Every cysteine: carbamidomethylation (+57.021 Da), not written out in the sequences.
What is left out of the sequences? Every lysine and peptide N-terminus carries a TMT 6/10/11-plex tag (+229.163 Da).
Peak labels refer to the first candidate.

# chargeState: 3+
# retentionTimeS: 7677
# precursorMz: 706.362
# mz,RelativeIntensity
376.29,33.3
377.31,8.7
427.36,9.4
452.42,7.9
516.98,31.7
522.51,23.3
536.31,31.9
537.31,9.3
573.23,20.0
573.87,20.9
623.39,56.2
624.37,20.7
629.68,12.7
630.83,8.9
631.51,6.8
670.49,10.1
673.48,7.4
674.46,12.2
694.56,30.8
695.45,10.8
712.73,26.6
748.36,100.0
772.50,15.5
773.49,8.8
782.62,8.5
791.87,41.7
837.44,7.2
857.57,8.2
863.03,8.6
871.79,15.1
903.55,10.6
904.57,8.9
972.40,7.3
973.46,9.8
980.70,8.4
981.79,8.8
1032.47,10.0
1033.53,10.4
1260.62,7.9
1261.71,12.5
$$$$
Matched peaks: 376.29 (y1), 377.31 (y1 isotope), 452.42 (b7^2+), 516.98 (b8^2+), 536.31 (y2), 537.31 (y2 isotope), 573.23 (b9^2+), 623.39 (y3), 624.37 (y3 isotope), 694.56 (y4), 695.45 (y4 isotope), 712.73 (b11^2+), 748.36 (b12^2+), 772.50 (b6), 773.49 (b6 isotope), 782.62 (b13-18^2+), 791.87 (b13^2+), 857.57 (y5), 871.79 (b14^2+), 903.55 (b7), 972.40 (y6), 1032.47 (b8), 1260.62 (b10)
Candidates, best first:
  ATEGIAMEIDYASCK (99%)
Theoretical neutral mass: 2116.0586 Da
Explained intensity: 74%
Backbone bonds with an ion: 9 of 14
Protein's organism: Homo sapiens
Order taken from the database: A1-A6

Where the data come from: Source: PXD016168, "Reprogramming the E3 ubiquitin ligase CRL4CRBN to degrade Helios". Sampled organism(s): Homo sapiens. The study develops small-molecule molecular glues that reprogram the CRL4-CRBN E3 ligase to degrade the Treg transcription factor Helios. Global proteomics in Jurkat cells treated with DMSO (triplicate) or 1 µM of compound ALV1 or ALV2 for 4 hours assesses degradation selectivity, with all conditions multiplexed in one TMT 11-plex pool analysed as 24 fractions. Recorded for this sample: run type: fraction series; strain: Jurkat; material: cells; health: T-cell acute lymphoblastic leukemia cell line; time: 4 hours; tmt channels: vehicle (DMSO) x3, ALV1 1 µM, ALV2 1 µM; fraction: 9. The proteins underwent trypsin digestion. Instrument: Orbitrap Fusion Lumos (fragmentation by CID). Fragment masses are of low resolution, good to about 0.5 m/z.